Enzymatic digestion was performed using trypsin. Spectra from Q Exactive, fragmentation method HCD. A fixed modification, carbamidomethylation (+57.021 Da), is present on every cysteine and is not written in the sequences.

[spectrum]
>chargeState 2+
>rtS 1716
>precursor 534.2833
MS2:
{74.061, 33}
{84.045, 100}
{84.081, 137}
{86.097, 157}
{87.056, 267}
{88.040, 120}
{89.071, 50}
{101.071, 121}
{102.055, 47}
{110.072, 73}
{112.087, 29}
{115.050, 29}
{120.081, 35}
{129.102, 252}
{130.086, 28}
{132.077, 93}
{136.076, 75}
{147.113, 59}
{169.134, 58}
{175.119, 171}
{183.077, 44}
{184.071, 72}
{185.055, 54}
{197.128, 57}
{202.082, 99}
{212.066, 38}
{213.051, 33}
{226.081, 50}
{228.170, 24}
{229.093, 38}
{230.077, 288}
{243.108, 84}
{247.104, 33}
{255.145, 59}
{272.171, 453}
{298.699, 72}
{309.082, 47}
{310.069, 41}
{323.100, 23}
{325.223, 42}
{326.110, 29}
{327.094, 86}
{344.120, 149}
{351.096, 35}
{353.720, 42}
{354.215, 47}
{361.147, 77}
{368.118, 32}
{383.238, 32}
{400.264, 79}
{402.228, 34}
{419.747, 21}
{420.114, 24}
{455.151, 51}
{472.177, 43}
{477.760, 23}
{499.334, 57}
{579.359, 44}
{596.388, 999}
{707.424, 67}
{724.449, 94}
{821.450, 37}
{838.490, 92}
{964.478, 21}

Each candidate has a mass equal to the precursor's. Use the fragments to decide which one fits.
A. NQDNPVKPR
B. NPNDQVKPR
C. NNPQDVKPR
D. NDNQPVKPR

NDNQPVKPR, option D.

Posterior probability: 99%
Fragment ions:
* 84.045 = immonium Q-NH3
* 84.081 = immonium K-NH3
* 87.056 = a1
* 88.040 = immonium D
* 101.071 = immonium Q
* 112.087 = immonium R-NH3
* 169.134 = int. PV-CO
* 175.119 = y1
* 197.128 = int. PV
* 202.082 = a2
* 212.066 = b2-H2O
* 213.051 = b2-NH3
* 228.170 = int. VK
* 230.077 = b2
* 243.108 = int. NQ
* 255.145 = y2-NH3
* 272.171 = y2
* 298.699 = y5 2+
* 325.223 = int. PVK
* 326.110 = b3-H2O
* 327.094 = b3-NH3
* 344.120 = b3
* 354.215 = y6-NH3 2+
* 383.238 = y3-NH3
* 400.264 = y3
* 419.747 = y7 2+
* 455.151 = b4-NH3
* 472.177 = b4
* 499.334 = y4
* 579.359 = y5-NH3
* 596.388 = y5
* 707.424 = y6-NH3
* 724.449 = y6
* 838.490 = y7